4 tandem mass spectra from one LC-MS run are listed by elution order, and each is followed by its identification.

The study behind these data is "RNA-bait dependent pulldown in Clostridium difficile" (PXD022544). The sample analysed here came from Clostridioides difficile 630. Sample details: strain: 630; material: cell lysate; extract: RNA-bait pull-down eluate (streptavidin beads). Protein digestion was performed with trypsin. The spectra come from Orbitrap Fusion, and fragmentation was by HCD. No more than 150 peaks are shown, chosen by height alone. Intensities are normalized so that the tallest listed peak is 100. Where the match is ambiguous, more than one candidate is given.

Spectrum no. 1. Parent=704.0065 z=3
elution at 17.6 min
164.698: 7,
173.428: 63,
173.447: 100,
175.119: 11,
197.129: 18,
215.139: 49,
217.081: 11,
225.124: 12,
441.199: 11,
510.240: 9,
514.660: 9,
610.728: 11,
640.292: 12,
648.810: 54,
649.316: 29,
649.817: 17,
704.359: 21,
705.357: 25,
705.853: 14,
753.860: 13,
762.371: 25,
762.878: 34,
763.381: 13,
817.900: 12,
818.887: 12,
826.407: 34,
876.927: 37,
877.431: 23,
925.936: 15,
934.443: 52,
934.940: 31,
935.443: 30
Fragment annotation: {"175.119": "y1 +R", "648.810": "y10++", "762.371": "y12++ +NI", "826.407": "y13++ +Q", "876.927": "y14++ +T", "934.443": "y15++ +D", "640.292": "y10-NH3++", "753.860": "y12-NH3++", "817.900": "y13-NH3++", "925.936": "y15-NH3++", "225.124": "b2-H2O", "441.199": "b4-H2O", "215.139": "a2", "217.081": "int. DT", "649.316": "y10++ isotope", "649.817": "y10++ 2nd isotope", "762.878": "y12++ isotope", "763.381": "y12++ 2nd isotope", "877.431": "y14++ isotope", "934.940": "y15++ isotope", "935.443": "y15++ 2nd isotope"}
Possible peptides: {"EIDTQNISQNQEHRNQR": "90%"}
Modified residues: none
Elemental formula: C83H136N32O33
Theoretical neutral mass: 2108.9948 Da
Intensity explained: 64%
Precursor neutral mass: 2108.998 Da

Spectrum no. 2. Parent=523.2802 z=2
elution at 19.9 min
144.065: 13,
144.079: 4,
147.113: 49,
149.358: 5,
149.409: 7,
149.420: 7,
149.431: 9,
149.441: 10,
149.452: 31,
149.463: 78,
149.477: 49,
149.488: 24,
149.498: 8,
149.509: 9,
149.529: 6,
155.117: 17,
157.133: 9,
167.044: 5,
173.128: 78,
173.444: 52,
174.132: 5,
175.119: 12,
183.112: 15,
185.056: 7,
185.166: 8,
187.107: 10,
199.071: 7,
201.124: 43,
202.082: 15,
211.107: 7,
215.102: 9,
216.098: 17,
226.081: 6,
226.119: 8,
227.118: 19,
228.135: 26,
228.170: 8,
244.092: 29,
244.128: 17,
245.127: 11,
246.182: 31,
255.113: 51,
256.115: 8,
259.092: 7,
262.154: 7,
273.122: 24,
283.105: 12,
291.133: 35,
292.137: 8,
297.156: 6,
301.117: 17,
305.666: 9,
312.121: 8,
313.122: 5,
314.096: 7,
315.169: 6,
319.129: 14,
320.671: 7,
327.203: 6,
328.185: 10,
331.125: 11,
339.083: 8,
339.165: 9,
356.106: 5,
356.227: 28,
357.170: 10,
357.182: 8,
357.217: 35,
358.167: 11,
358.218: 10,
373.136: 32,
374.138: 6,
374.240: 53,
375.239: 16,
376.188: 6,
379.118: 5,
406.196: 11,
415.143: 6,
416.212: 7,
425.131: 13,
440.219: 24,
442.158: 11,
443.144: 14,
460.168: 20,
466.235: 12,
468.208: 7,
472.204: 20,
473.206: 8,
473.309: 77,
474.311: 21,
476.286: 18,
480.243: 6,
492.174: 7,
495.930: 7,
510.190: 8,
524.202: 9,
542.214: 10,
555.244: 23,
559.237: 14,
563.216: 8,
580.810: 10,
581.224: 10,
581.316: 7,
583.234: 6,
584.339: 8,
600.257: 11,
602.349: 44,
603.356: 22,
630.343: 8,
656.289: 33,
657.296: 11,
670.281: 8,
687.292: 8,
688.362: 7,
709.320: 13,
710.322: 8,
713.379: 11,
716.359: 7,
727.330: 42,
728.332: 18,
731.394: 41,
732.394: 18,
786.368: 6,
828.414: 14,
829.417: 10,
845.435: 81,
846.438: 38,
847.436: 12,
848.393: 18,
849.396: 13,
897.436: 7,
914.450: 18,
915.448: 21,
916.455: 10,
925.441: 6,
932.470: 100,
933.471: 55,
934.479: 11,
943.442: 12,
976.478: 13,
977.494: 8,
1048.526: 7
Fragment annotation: {"147.113": "y1 +K", "246.182": "y2 +V", "374.240": "y3 +Q", "473.309": "y4 +V", "602.349": "y5 +E", "731.394": "y6 +E", "845.435": "y7 +N", "932.470": "y8 +S", "201.124": "b2 +LS", "315.169": "b3 +N", "228.170": "y2-H2O", "356.227": "y3-H2O", "357.217": "y3-NH3", "584.339": "y5-H2O", "713.379": "y6-H2O", "828.414": "y7-NH3", "915.448": "y8-NH3", "183.112": "b2-H2O", "297.156": "b3-H2O", "555.244": "b5-H2O", "173.128": "a2", "327.203": "int. VQV", "331.125": "int. SNE", "373.136": "int. NEE", "460.168": "int. SNEE", "472.204": "int. NEEV", "174.132": "a2 isotope", "358.218": "y3-NH3 isotope", "374.138": "int. NEE isotope", "473.206": "int. NEEV isotope", "474.311": "y4 isotope", "603.356": "y5 isotope", "732.394": "y6 isotope", "829.417": "y7-NH3 isotope", "846.438": "y7 isotope", "847.436": "y7 2nd isotope", "916.455": "y8-NH3 isotope", "933.471": "y8 isotope", "934.479": "y8 2nd isotope"}
Possible peptides: {"LSNEEVQVK": "99%"}
Modified residues: none
Elemental formula: C44H76N12O17
Theoretical neutral mass: 1044.5451 Da
Intensity explained: 44%
Precursor neutral mass: 1044.546 Da

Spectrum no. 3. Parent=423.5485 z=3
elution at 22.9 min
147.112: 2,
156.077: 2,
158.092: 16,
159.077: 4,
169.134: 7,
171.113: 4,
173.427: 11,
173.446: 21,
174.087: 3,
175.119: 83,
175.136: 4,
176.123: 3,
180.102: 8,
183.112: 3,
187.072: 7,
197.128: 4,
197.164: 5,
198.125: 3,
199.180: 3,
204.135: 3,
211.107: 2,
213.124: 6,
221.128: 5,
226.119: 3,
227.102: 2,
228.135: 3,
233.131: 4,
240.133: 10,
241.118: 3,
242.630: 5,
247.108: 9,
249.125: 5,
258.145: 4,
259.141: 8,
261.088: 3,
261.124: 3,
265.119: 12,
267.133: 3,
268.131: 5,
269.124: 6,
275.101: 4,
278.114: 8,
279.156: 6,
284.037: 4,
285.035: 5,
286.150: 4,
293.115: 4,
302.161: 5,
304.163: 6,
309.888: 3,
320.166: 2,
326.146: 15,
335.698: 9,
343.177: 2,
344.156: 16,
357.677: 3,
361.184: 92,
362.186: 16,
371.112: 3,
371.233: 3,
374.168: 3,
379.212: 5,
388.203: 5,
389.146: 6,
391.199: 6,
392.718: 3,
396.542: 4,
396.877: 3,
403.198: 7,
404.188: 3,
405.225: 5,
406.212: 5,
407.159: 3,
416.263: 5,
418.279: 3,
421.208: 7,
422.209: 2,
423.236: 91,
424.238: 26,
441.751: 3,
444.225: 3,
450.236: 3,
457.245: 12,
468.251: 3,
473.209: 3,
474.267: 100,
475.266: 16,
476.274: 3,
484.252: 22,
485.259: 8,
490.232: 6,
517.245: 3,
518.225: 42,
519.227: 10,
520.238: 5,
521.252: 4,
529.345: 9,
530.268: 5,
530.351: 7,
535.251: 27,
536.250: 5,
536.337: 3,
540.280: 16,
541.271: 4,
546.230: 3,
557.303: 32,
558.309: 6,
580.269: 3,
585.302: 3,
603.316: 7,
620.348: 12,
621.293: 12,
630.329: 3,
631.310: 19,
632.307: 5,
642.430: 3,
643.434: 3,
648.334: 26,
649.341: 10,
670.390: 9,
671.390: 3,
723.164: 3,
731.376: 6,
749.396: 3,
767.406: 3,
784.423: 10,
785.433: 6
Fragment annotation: {"175.119": "y1 +R", "304.163": "y2 +E", "361.184": "y3 +G", "474.267": "y4 +I", "258.145": "b2 +KE", "421.208": "b3 +Y", "211.107": "b3++", "535.251": "b4 +N", "268.131": "b4++", "648.334": "b5 +L", "158.092": "y1-NH3", "286.150": "y2-H2O", "344.156": "y3-NH3", "457.245": "y4-NH3", "557.303": "y5-CH4SO", "670.390": "y6-CH4SO", "240.133": "b2-H2O", "241.118": "b2-NH3", "403.198": "b3-H2O", "517.245": "b4-H2O", "518.225": "b4-NH3", "630.329": "b5-H2O", "631.310": "b5-NH3", "731.376": "b6-CH4SO", "159.077": "int. GE-CO", "171.113": "int. IG", "187.072": "int. GE", "228.135": "int. NL", "265.119": "int. EY-CO", "275.101": "int. EY-H2O", "278.114": "int. YN", "293.115": "int. EY", "389.146": "int. EYN-H2O", "391.199": "int. YNL", "407.159": "int. EYN", "520.238": "int. EYNL", "176.123": "y1 isotope", "362.186": "y3 isotope", "422.209": "b3 isotope", "475.266": "y4 isotope", "476.274": "y4 2nd isotope", "519.227": "b4-NH3 isotope", "536.250": "b4 isotope", "558.309": "y5-CH4SO isotope", "649.341": "b5 isotope", "671.390": "y6-CH4SO isotope"}
Possible peptides: {"KEYNLM[+15.9949]IGER": "99%"}
Modified residues: oxidation on M6
Elemental formula: C54H89N15O18S
Theoretical neutral mass: 1267.6231 Da
Intensity explained: 56%
Precursor neutral mass: 1267.624 Da

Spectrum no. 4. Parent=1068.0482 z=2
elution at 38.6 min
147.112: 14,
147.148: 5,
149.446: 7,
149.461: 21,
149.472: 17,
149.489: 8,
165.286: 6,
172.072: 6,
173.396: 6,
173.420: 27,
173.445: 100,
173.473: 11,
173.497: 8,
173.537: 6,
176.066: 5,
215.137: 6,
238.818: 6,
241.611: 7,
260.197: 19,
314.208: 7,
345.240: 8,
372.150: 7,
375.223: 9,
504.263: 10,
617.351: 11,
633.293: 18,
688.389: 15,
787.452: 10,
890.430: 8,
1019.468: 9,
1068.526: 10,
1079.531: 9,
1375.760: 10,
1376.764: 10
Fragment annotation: {"147.112": "y1 +K", "260.197": "y2 +L", "375.223": "y3 +D", "504.263": "y4 +E", "617.351": "y5 +I", "688.389": "y6 +A", "787.452": "y7 +V", "1375.760": "y12", "172.072": "b2 +GN", "314.208": "int. SLL", "1376.764": "y12 isotope"}
Possible peptides: {"GNSDEEKFQSLLVAIEDLK": "99%"}
Modified residues: none
Elemental formula: C93H151N23O34
Theoretical neutral mass: 2134.0794 Da
Intensity explained: 28%
Precursor neutral mass: 2134.082 Da